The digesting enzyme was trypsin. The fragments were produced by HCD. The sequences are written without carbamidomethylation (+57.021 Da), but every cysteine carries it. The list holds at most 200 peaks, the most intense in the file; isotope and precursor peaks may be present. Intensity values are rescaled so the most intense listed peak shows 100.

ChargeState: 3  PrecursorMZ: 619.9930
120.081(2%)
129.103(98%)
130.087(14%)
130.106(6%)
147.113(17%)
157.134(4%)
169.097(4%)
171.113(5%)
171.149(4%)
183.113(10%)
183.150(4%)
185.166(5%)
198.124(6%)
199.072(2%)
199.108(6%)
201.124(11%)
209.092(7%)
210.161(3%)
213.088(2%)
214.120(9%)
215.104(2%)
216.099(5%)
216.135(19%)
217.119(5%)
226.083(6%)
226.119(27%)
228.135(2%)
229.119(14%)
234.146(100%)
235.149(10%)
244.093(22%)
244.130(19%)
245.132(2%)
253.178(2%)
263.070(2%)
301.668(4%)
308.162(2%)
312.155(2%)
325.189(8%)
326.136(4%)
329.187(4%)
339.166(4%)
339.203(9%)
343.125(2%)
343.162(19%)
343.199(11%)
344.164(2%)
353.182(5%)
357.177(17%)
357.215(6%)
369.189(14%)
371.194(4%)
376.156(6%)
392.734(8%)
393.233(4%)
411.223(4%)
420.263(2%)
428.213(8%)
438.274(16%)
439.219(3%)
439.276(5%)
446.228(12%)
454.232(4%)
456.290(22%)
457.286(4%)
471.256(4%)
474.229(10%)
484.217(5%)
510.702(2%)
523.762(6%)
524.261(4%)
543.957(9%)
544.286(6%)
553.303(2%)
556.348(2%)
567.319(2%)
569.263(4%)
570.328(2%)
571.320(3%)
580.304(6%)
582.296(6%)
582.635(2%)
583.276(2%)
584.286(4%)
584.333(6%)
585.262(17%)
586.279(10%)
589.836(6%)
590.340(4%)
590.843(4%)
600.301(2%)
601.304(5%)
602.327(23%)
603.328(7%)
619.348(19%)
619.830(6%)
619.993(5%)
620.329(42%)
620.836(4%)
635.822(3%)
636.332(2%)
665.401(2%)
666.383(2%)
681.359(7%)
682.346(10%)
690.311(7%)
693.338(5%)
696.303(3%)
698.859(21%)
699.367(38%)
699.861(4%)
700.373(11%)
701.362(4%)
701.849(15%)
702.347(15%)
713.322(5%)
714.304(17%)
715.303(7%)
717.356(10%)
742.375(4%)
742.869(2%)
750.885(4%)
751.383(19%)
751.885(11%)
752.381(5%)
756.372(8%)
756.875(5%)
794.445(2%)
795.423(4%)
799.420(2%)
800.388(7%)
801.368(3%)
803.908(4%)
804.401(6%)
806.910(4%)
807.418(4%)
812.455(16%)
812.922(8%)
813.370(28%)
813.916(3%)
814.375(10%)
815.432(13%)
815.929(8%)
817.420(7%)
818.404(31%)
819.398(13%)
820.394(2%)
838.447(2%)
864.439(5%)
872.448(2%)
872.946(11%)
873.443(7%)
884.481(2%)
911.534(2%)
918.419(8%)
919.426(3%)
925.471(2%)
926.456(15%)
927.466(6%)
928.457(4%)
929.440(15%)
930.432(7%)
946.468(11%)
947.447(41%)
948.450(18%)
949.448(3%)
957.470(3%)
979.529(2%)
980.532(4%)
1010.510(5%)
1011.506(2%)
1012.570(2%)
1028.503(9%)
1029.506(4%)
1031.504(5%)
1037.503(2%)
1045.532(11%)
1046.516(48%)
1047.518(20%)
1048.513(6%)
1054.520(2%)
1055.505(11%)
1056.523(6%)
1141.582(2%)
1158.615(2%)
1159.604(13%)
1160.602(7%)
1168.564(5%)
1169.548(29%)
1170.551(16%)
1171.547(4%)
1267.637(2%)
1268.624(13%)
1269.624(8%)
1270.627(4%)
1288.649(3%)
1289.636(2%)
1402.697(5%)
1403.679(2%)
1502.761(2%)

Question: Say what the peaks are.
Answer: 234.146 is y2 | 129.103 is y1-H2O | 1046.516 is y9 | 947.447 is y8 | 699.367 is b6 | 818.404 is y7 | 602.327 is y5 | 456.290 is b4 | 244.093 is internal-NE | 1047.518 is y9 iso1 | 751.383 is y13++ | 343.162 is internal-VNE | 216.135 is y2-H2O | 244.130 is internal-DK | 948.450 is y8 iso1 | 147.113 is y1 | 357.177 is internal-NEI | 438.274 is b4-H2O | 812.455 is b7 | 702.347 is y12++ iso1 | 701.849 is y12++ | 929.440 is y8-H2O | 229.119 is b2 | 130.087 is y1-NH3 | 369.189 is internal-N[Deamidated]RP | 1159.604 is y10 | 815.432 is y14++ | 446.228 is y4 | 700.373 is b6 iso1 | 872.946 is y15++ | 751.885 is y13++ iso1 | 343.199 is internal-DKV | 201.124 is a2 | 474.229 is y8++ | 235.149 is y2 iso1 | 682.346 is b6-NH3 | 717.356 is y6 | 339.203 is b3-H2O | 543.957 is y14+++ | 214.120 is internal-VN | 1028.503 is y9-H2O | 428.213 is y4-H2O | 815.929 is y14++ iso1 | 812.922 is b14++ | 603.328 is y5 iso1 | 800.388 is y7-H2O | 873.443 is y15++ iso1 | 1160.602 is y10 iso1 | 681.359 is b6-H2O | 130.106 is y1-H2O iso1 | 804.401 is b14-NH3++ | 580.304 is y10++ | 1048.513 is y9 iso2 | 523.762 is y9++ | 357.215 is b3 | 226.083 is internal-NE-H2O | 582.296 is y15+++ | 217.119 is y2-NH3 | 752.381 is y13++ iso2 | 619.993 is precursor+++ | 1402.697 is y12 | 864.439 is y15-NH3++ | 439.276 is b4-H2O iso1 | 484.217 is internal-N[Deamidated]RPD | 216.099 is internal-NE-CO | 693.338 is y12-NH3++ | 795.423 is b7-NH3 | 471.256 is internal-KVNE | 806.910 is y14-NH3++ | 301.668 is y5++ | 807.418 is y14-NH3++ iso1 | 1029.506 is y9-H2O iso1 | 803.908 is b14-H2O++ | 524.261 is y9++ iso1 | 742.375 is y13-H2O++ | 339.166 is internal-NEI-H2O | 635.822 is y11-H2O++ | 949.448 is y8 iso2 | 801.368 is y7-NH3 | 1288.649 is y11 | 344.164 is internal-VNE iso1 | 245.132 is internal-DK iso1 | 794.445 is b7-H2O | 213.088 is internal-PD | 582.635 is y15+++ iso1 | 911.534 is b8 | 553.303 is b5-NH3 | 215.104 is y4-NH3++ | 570.328 is b5 | 1141.582 is y10-H2O

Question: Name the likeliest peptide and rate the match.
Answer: IDKVNEIVETN[Deamidated]RPDSK
How sure: secure
Other contenders: -